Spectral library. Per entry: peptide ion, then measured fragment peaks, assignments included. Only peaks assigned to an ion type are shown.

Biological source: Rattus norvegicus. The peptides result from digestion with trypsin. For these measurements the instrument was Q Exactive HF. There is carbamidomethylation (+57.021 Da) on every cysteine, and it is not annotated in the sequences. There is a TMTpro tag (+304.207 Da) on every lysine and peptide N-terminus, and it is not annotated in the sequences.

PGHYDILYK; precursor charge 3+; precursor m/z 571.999
peak 110.071 21 [H immonium]
peak 136.076 12 [Y immonium]
peak 279.097 2 [int. YD]
peak 305.214 4 [tag ion]
peak 416.156 2 [int. HYD]
peak 451.320 17 [y1]
peak 459.289 21 [b2]
peak 568.352 22 [a3]
peak 596.347 32 [b3]
peak 614.383 27 [y2]
peak 727.467 14 [y3]
peak 731.415 3 [a4]
peak 759.410 6 [b4]
peak 840.551 4 [y4]
peak 856.426 3 [b5-H2O]
peak 874.437 100 [b5]
peak 955.578 4 [y5]
peak 959.527 11 [a6]
peak 987.521 8 [b6]
peak 1100.608 1 [b7]
peak 1118.642 1 [y6]
Probability correct: 99%

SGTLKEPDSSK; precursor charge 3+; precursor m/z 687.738
peak 305.214 22 [tag ion]
peak 392.246 11 [b1]
peak 451.320 17 [y1]
peak 538.352 11 [y2]
peak 550.316 13 [b3]
peak 625.384 52 [y3]
peak 663.400 14 [b4]
peak 837.463 100 [y5]
peak 966.504 21 [y6]
peak 1095.702 24 [b5]
peak 1196.749 14 [a6]
peak 1224.745 65 [b6]
peak 1398.810 13 [y7]
peak 1436.824 53 [b8]
Probability correct: 99%

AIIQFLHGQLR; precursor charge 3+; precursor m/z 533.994
peak 110.071 42 [H immonium]
peak 120.081 73 [F immonium]
peak 158.092 6 [y1-NH3]
peak 175.119 31 [y1]
peak 271.177 8 [y2-NH3]
peak 305.215 8 [tag ion]
peak 348.257 5 [a1]
peak 376.252 35 [b1]
peak 461.341 6 [a2]
peak 473.283 47 [y4]
peak 489.336 83 [b2]
peak 593.315 8 [y5-NH3]
peak 602.420 55 [b3]
peak 610.342 100 [y5]
peak 730.479 54 [b4]
peak 849.551 6 [a5]
peak 870.494 43 [y7]
peak 877.547 19 [b5]
peak 981.527 15 [y8-NH3]
peak 990.632 6 [b6]
peak 998.553 28 [y8]
peak 1111.639 17 [y9]
peak 1224.722 6 [y10]
Probability correct: 99%